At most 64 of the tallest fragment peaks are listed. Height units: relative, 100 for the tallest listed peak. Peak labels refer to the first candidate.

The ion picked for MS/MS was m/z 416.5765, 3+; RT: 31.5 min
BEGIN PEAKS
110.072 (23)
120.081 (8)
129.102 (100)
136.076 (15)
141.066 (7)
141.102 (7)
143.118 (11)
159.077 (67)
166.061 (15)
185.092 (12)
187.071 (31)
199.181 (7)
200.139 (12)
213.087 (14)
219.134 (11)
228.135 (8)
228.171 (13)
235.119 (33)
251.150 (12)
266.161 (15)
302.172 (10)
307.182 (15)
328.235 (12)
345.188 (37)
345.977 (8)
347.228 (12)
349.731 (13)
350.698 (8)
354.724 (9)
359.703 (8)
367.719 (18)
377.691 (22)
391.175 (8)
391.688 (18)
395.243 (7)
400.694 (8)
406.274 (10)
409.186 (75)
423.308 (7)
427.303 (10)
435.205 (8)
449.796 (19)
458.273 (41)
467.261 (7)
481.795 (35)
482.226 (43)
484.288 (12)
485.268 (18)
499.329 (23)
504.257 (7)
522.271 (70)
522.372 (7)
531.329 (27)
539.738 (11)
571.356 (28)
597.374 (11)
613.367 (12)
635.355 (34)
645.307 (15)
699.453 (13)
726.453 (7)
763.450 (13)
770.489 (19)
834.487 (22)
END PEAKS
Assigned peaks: 409.186: y3 +SRM[Oxidation], 522.271: y4 +I, 635.355: y5 +L, 763.450: y6 +K, 834.487: y7 +A, 481.795: y8++ +K, 531.329: y9++ +V, 187.071: b2 +DA, 485.268: b5 +VKA, 613.367: b6 +K, 726.453: b7 +L, 345.188: y3-CH4SO, 391.175: y3-H2O, 458.273: y4-CH4SO, 504.257: y4-H2O, 571.356: y5-CH4SO, 699.453: y6-CH4SO, 770.489: y7-CH4SO, 449.796: y8-CH4SO++, 499.329: y9-CH4SO++, 467.261: b5-H2O, 354.724: b7-H2O++, 159.077: a2, 395.243: precursor-CH4SO+++, 328.235: int. KAK, 427.303: int. VKAK
Possible sequences: {"DAVKAKLISRM[Oxidation]": "99%"}
Modifications: oxidation on M11 | Calculated monoisotopic mass: 1246.7067 Da | Bonds covered: 7 of 10 | Source protein: FK506-binding protein 15 (FKBP15, Q5T1M5) | Protein positions: 358-368 | Measured neutral mass: 1246.708 Da | Order not shown by the fragments: D1-A2, S9-M11

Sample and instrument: In terms of species, the sample is from Homo sapiens. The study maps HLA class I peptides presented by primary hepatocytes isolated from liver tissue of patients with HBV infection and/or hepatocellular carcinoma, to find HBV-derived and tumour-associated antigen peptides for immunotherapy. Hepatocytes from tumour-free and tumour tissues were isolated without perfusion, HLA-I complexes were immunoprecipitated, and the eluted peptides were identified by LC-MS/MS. The sample: extract: HLA-I bound peptides (immunoprecipitation). No protease was used to prepare these peptides. Mass spectrometer: Orbitrap Fusion Lumos. Fragmentation method: HCD.